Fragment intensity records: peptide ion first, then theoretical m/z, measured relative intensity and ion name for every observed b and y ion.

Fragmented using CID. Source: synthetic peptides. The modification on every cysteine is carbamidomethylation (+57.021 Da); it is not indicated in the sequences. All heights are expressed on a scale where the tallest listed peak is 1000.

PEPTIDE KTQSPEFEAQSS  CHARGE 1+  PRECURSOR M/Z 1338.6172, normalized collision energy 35
	445.241,20 b4
	521.220,30 y5
	542.293,20 b5
	668.289,40 y6
	671.336,190 b6
	818.404,230 b7
	894.384,670 y8
	947.447,680 b8
	981.416,250 y9
	1018.484,660 b9
	1109.475,90 y10
	1146.543,1000 b10
	1210.522,140 y11
	1233.575,770 b11

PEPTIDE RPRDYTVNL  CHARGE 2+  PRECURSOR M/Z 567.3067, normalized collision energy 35
	246.145,94 y2
	254.161,208 b2
	263.148,170 b4^2+
	344.680,38 b5^2+
	345.213,76 y3
	395.204,76 b6^2+
	410.262,57 b3
	444.738,132 b7^2+
	446.261,38 y4
	489.256,57 y8^2+
	501.759,1000 b8^2+
	525.289,736 b4
	609.324,415 y5
	880.452,94 y7
	888.469,19 b7
	977.505,76 y8

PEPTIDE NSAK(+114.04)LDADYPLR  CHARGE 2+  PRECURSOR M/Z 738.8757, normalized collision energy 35
	273.119,60 b3
	288.203,30 y2
	367.695,20 y6^2+
	385.256,510 y3
	407.706,30 b7^2+
	425.209,20 y7^2+
	465.220,30 b8^2+
	481.751,20 y8^2+
	515.257,180 b4
	546.751,20 b9^2+
	548.319,1000 y4
	595.278,50 b10^2+
	602.820,350 y9^2+
	628.341,200 b5
	638.338,310 y10^2+
	651.820,10 b11^2+
	663.346,230 y5
	681.854,710 y11^2+
	743.368,30 b6
	814.405,70 b7
	849.410,600 y7
	929.432,290 b8
	962.494,750 y8
	1092.496,240 b9
	1189.548,10 b10
	1204.632,170 y9
	1275.669,40 y10
	1302.632,60 b11